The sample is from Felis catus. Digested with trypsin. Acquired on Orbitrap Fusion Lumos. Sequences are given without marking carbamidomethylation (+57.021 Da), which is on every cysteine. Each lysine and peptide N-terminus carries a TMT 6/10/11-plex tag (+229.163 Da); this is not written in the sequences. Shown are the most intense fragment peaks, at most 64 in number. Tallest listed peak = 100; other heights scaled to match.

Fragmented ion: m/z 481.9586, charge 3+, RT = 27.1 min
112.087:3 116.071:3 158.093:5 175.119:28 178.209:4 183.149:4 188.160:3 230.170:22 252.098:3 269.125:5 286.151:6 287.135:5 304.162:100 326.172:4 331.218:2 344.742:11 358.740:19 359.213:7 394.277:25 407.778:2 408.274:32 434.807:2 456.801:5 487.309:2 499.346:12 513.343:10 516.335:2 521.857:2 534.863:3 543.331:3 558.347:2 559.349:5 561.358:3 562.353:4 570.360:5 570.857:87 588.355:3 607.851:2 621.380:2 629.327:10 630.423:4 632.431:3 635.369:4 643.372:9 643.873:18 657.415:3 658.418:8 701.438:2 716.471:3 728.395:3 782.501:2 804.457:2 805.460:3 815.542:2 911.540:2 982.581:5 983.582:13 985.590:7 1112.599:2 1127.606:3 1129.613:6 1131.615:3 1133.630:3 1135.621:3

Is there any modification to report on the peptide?
Yes, namely deamidation on Q1.

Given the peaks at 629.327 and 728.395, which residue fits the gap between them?
Gap of 99.068 observed, consistent with residue mass 99.068 for valine (V).

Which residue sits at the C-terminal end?
Arginine [R].

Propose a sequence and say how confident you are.
Q(+0.98)KVPIDER
Match confidence: secure, 99%

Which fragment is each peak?
imm(R-NH3) 112.087, y1-NH3 158.093, y1 175.119, tag ion 230.170, y2-H2O 286.151, y2-NH3 287.135, y2 304.162, int(PID) 326.172, a1 331.218, b2++ 358.740, b1 359.213, b3++ 408.274, b4++ 456.801, b5++ 513.343, y7++ 543.331, b6++ 570.857, y5 629.327, b2 716.471, y6 728.395, b3 815.542

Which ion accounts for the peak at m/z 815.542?
Peak m/z 815.542 -> b3: the first 3 residues (QKV), charge 1+.